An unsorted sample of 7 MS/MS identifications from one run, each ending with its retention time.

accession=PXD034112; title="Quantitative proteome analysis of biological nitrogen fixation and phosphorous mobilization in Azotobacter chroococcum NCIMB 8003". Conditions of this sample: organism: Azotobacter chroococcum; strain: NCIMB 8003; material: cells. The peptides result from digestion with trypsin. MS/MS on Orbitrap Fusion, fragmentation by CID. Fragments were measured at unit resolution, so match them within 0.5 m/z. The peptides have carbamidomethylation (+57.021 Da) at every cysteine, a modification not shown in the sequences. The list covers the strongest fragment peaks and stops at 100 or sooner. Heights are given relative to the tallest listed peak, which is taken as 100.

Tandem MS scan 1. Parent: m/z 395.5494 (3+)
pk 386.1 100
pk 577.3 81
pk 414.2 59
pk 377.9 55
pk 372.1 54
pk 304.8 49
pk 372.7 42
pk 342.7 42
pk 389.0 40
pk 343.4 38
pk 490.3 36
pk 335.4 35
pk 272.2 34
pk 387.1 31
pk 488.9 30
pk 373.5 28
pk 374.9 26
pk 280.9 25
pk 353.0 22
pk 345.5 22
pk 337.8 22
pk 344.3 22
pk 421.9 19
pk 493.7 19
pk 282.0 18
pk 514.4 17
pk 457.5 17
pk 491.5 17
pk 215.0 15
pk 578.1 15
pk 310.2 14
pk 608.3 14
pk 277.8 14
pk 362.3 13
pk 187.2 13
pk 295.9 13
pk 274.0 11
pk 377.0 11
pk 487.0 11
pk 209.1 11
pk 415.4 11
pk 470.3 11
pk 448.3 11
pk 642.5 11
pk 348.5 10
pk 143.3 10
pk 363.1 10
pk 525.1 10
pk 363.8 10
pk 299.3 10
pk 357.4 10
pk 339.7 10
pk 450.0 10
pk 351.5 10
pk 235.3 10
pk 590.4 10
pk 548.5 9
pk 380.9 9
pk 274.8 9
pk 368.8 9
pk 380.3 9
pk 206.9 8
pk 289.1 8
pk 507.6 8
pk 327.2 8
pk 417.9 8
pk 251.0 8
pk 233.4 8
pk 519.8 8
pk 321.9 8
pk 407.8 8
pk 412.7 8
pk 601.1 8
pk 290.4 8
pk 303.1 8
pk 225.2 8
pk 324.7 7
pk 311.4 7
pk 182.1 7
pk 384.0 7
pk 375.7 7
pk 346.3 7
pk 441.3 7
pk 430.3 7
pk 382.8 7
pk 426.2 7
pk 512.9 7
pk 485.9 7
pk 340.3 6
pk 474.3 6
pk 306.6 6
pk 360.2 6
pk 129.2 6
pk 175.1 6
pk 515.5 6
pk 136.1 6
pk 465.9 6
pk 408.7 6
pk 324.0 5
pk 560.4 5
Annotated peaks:
- y1, 175.1
- y2, 272.2
- y3, 343.4
- y4, 414.2
- y5, 577.3
- y9++, 488.9
- y10+++, 372.1
- b2, 209.1
- b6, 608.3
- b6++, 304.8
- b7++, 386.1
- b8++, 421.9
- b9++, 457.5
- imm. Y, 136.1
- y4 iso1, 415.4
Putative peptide: AHKGVDYAAPR
Estimated confidence: near certain
Elution time: 20.0 minutes

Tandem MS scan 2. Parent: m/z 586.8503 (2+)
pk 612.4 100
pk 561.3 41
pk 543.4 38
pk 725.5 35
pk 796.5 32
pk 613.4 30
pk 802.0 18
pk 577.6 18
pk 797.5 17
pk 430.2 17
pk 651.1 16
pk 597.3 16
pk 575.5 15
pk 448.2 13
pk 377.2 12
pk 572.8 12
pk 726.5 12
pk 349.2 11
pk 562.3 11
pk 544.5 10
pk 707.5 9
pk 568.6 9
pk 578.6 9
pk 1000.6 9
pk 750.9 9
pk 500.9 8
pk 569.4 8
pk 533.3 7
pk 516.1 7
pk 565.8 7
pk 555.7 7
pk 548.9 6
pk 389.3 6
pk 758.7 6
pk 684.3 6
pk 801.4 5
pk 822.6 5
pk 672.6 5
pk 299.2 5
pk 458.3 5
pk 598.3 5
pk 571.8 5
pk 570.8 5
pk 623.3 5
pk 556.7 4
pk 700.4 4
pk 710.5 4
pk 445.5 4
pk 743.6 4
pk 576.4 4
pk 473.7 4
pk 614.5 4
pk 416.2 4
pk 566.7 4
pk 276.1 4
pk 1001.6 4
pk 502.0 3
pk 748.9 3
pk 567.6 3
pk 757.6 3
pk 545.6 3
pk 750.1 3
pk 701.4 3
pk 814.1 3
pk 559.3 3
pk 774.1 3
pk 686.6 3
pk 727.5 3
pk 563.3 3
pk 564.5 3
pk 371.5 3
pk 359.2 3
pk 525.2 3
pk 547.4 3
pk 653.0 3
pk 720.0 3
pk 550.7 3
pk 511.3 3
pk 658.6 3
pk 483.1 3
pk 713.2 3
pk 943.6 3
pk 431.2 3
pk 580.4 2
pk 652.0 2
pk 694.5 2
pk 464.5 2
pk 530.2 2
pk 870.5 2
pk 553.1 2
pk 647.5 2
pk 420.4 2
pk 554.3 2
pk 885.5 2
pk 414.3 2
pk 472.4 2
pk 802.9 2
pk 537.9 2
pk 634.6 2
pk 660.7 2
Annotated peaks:
- y3, 416.2
- y5, 612.4
- y6, 725.5
- y7, 796.5
- y8, 943.6
- y9, 1000.6
- b4, 377.2
- b5, 448.2
- b6, 561.3
- b9, 870.5
- b4-H2O, 359.2
- b5-H2O, 430.2
- b6-H2O, 543.4
- a4, 349.2
- b5-H2O iso1, 431.2
- b6-H2O iso1, 544.5
- b6 iso1, 562.3
- y5 iso1, 613.4
- y6 iso1, 726.5
- y7 iso1, 797.5
- y9 iso1, 1001.6
Putative peptide: TAGFALPVLQR
Estimated confidence: near certain
Elution time: 64.0 minutes

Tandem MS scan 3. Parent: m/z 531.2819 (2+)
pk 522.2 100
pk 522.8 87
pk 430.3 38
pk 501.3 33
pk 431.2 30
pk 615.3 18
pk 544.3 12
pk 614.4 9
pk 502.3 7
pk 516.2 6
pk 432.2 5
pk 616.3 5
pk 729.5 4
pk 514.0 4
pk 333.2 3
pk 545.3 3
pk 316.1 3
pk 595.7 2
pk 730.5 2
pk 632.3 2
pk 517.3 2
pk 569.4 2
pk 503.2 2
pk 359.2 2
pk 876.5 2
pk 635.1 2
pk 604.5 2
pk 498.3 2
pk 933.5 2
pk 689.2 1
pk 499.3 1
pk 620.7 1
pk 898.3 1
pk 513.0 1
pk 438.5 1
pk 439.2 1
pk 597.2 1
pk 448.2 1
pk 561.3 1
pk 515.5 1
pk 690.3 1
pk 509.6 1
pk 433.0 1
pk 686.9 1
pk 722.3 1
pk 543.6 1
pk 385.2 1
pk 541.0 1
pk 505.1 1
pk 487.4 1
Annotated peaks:
- y3, 430.3
- y4, 501.3
- y5, 614.4
- b6, 632.3
- b3-NH3, 316.1
- b5-NH3, 544.3
- b6-NH3, 615.3
- precursor-H2O++, 522.2
- y4 iso1, 502.3
- b5-NH3 iso1, 545.3
- b6-NH3 iso1, 616.3
Putative peptide: QGFDLAPWK
Estimated confidence: near certain
Elution time: 63.0 minutes

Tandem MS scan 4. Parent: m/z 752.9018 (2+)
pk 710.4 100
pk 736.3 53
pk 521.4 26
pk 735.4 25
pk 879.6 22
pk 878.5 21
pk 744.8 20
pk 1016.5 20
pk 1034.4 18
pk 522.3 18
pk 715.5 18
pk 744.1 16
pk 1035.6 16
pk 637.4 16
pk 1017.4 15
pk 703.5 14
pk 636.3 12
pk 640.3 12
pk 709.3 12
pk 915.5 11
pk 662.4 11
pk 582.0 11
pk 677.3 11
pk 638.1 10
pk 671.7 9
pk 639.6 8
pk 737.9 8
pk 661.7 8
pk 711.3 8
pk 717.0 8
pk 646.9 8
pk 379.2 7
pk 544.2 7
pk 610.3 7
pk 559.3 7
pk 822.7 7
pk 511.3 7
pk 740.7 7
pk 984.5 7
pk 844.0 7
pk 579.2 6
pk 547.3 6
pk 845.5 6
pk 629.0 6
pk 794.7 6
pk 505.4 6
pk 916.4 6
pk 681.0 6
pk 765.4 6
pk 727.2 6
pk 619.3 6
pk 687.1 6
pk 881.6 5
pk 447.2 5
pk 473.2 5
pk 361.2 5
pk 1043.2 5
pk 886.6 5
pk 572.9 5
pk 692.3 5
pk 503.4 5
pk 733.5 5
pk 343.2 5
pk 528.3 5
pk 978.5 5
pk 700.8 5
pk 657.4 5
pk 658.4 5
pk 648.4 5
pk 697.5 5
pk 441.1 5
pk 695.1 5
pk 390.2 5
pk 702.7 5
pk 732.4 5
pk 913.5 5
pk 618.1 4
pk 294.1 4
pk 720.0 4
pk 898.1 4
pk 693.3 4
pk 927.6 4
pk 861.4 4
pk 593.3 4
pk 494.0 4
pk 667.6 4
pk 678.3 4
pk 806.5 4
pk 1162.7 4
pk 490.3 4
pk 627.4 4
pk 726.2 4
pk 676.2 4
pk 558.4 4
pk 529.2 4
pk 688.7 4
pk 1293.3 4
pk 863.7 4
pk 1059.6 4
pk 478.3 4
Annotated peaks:
- y2, 294.1
- y4, 521.4
- y5, 636.3
- y6, 765.4
- y7, 878.5
- y9, 1034.4
- y10, 1162.7
- y10++, 582.0
- y12++, 703.5
- b3, 343.2
- b5, 528.3
- b6, 627.4
- b9, 984.5
- y4-H2O, 503.4
- y5-NH3, 619.3
- y9-H2O, 1016.5
- y11-H2O++, 637.4
- b5-NH3, 511.3
- b6-NH3, 610.3
- precursor-H2O++, 744.1
- y9-H2O iso1, 1017.4
Putative peptide: VNEQGVIEDARFK
Estimated confidence: near certain
Elution time: 41.4 minutes

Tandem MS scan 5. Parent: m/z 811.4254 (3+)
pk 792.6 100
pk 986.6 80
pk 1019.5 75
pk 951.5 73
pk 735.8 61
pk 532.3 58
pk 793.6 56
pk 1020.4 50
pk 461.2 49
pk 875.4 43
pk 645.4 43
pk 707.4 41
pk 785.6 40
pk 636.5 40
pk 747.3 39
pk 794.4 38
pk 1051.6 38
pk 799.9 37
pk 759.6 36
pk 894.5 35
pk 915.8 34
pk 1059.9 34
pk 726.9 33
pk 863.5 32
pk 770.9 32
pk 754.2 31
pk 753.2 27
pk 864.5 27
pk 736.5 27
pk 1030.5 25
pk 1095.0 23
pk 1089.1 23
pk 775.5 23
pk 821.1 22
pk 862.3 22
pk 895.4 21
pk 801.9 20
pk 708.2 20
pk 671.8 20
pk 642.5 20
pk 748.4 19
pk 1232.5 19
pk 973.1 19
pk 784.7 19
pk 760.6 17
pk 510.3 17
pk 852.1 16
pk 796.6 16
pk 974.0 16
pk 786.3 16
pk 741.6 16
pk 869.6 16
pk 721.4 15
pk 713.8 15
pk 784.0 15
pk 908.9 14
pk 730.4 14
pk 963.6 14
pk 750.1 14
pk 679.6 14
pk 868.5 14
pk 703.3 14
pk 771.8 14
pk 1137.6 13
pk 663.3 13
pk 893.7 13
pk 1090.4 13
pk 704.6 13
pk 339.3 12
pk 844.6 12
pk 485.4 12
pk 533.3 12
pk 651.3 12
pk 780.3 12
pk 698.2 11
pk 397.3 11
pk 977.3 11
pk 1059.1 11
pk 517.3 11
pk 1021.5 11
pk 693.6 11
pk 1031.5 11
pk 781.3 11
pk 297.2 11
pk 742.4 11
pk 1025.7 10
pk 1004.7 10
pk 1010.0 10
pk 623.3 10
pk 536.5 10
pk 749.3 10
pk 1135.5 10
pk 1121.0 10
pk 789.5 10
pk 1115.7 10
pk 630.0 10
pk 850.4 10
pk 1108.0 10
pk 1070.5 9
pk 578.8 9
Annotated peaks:
- y4, 461.2
- y5, 532.3
- y6, 645.4
- y7, 792.6
- y8, 863.5
- y10, 1019.5
- y18++, 852.1
- b7, 730.4
- b13++, 636.5
- b14++, 671.8
- b15++, 707.4
- b16++, 735.8
- b17++, 785.6
- b18++, 821.1
- b19++, 894.5
- b21++, 986.6
- b23++, 1108.0
- b16-H2O++, 726.9
- a10, 1030.5
- y20++ or b20++, 951.5
- y5 iso1, 533.3
- y7 iso1, 793.6
- y10 iso1, 1020.4
Putative peptide: MQAEAQAKAEAAAAAGVAFLAENAK
Estimated confidence: near certain
Elution time: 71.3 minutes

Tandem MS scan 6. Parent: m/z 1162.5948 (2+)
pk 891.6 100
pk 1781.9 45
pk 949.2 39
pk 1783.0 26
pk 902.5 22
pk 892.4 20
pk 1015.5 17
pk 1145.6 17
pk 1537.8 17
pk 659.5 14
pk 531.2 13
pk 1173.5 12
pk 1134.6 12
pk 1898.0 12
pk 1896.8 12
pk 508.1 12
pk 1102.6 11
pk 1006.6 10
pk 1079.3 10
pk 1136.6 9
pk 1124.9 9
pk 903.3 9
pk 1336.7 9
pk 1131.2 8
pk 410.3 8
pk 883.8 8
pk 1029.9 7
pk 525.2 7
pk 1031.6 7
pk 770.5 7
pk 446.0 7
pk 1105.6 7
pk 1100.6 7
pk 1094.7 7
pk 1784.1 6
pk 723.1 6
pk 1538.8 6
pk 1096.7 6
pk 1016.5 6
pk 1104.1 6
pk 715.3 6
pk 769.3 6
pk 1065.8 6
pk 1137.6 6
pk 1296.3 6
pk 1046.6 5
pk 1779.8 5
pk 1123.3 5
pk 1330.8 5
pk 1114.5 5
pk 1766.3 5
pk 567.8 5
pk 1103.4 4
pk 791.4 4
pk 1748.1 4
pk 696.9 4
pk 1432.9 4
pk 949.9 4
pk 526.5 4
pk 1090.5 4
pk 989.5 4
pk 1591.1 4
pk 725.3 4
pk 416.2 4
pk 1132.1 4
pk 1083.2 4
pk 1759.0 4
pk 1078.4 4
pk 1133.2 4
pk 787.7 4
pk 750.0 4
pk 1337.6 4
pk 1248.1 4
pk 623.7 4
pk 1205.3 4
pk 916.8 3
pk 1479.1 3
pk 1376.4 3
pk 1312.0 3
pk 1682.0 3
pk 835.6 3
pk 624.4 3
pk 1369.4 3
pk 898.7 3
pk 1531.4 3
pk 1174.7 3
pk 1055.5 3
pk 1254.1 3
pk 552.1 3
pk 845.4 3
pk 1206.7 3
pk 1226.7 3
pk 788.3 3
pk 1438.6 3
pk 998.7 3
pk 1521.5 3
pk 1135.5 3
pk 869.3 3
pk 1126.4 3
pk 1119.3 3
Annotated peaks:
- y5, 531.2
- y6, 659.5
- y7, 788.3
- y8, 902.5
- y9, 1015.5
- y10, 1102.6
- y11, 1173.5
- y12, 1336.7
- y14, 1537.8
- y16, 1781.9
- y16++, 891.6
- y17, 1896.8
- y17++, 949.2
- y18++, 1006.6
- y7-H2O, 770.5
- b4-H2O, 410.3
- b5-H2O, 525.2
- b10-NH3, 1134.6
- y9 iso1, 1016.5
- y10 iso1, 1103.4
- b10-NH3 iso1, 1135.5
- y12 iso1, 1337.6
- y14 iso1, 1538.8
- y16 iso1, 1783.0
Putative peptide: QLADDPFSNYASLNEKGSIVR
Estimated confidence: near certain
Elution time: 60.5 minutes

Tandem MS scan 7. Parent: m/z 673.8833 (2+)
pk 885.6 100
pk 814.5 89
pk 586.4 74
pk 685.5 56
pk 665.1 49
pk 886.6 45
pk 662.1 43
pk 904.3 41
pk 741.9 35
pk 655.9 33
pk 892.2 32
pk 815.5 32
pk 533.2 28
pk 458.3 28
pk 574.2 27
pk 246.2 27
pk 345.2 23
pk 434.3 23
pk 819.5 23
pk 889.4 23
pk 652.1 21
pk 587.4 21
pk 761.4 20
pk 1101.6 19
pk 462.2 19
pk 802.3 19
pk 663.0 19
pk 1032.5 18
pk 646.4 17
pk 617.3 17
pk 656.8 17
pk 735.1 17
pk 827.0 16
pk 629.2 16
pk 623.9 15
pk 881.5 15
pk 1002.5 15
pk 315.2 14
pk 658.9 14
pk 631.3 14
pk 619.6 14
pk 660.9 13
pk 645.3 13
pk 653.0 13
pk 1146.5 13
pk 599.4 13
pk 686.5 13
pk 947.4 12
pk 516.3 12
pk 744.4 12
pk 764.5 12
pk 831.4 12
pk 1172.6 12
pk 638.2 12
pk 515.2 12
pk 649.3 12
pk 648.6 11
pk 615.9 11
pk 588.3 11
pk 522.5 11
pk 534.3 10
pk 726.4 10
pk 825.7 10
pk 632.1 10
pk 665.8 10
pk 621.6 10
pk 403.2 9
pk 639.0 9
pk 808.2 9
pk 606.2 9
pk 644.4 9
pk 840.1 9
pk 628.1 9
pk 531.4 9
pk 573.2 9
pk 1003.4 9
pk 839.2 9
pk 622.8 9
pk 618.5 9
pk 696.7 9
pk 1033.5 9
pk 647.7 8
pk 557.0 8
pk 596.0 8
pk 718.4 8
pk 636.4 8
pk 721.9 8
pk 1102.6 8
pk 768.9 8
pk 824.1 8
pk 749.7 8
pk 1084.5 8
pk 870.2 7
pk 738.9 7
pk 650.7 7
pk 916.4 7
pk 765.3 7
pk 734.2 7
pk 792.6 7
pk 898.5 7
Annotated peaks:
- y2, 246.2
- y3, 345.2
- y4, 458.3
- y5, 586.4
- y6, 685.5
- y7, 814.5
- y8, 885.6
- y9, 1032.5
- y10, 1146.5
- y11++, 617.3
- b3, 315.2
- b4, 462.2
- b5, 533.2
- b7, 761.4
- b8, 889.4
- b9, 1002.5
- b10, 1101.6
- b11, 1172.6
- b5-H2O, 515.2
- b5-NH3, 516.3
- b6-H2O, 644.4
- b6-NH3, 645.3
- b7-NH3, 744.4
- b10-NH3, 1084.5
- a4, 434.3
- precursor-H2O++, 665.1
- b5 iso1, 534.3
- y5 iso1, 587.4
- y6 iso1, 686.5
- y7 iso1, 815.5
- y8 iso1, 886.6
- b9 iso1, 1003.4
- y9 iso1, 1033.5
- b10 iso1, 1102.6
Putative peptide: LSNFAEVQLVAR
Estimated confidence: near certain
Elution time: 58.6 minutes